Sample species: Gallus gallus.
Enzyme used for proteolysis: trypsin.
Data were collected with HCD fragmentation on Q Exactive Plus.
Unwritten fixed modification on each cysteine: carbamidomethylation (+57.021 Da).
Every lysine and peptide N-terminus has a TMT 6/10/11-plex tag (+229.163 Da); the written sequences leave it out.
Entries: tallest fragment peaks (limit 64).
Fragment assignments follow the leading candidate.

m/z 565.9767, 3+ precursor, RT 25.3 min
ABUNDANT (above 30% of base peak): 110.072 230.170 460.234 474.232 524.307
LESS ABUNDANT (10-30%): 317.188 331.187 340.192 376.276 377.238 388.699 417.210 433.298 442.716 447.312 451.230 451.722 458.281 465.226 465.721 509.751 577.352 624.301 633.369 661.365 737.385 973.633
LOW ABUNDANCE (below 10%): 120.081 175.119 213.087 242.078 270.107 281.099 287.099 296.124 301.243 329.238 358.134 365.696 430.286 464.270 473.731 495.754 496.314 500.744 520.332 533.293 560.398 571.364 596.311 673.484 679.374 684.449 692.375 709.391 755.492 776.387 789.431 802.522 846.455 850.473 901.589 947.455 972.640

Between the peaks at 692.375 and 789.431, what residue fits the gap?
The separation is 97.056, consistent with proline (P) at residue mass 97.053.

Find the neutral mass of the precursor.
Result 1694.908 Da; calc: (m/z − 1.00728) × 3.

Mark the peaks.
intact tag 230.170
y1 376.276
b1 377.238
b3 624.301
b4 737.385
y4 577.352
y2 433.298
y5 692.375
a4 709.391
y7 846.455
imm F 120.081
y3 520.332
a3 596.311
b2 464.270
y6 789.431
b5 850.473

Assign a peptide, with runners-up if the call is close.
FSCIIGPN[Deamidated]GSGK (99%)

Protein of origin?
Structural maintenance of chromosomes protein (SMC4, Q8AWB9), residues 79 to 90.

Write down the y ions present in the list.
y1, y2, y3, y4, y5, y6 and y7.

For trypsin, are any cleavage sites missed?
None present.